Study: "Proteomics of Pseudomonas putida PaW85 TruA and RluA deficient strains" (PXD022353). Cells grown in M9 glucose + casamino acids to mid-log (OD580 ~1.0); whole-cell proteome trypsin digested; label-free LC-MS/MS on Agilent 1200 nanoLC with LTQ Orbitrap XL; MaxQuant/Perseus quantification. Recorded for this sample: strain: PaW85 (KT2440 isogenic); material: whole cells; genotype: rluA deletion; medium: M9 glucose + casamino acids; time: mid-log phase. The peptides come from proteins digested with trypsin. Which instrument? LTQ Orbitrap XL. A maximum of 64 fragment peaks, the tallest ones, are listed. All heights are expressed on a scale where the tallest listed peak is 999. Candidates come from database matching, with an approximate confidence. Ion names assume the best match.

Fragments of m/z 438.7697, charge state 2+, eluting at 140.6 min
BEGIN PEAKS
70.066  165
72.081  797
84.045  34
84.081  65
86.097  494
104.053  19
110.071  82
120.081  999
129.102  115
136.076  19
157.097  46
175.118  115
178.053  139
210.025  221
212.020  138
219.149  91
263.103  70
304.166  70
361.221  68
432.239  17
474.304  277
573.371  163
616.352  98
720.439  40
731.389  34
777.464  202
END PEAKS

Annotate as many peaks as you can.
175.118  y1
361.221  y3
474.304  y4
573.371  y5
720.439  y6
777.464  y7
157.097  b2
304.166  b3
129.102  a2
72.081  V immonium
86.097  L/I immonium
120.081  F immonium

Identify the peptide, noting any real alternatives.
VGFVLSVR - near certain, 99%

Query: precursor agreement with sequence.
+2.2 ppm, based on a calculated m/z of 438.7687.

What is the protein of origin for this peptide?
Exopolyphosphatase (ppx, Q88CG5), residues 493 to 500.

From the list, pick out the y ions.
y1, y3, y4, y5, y6 and y7.

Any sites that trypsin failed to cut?
Missed cleavages: none.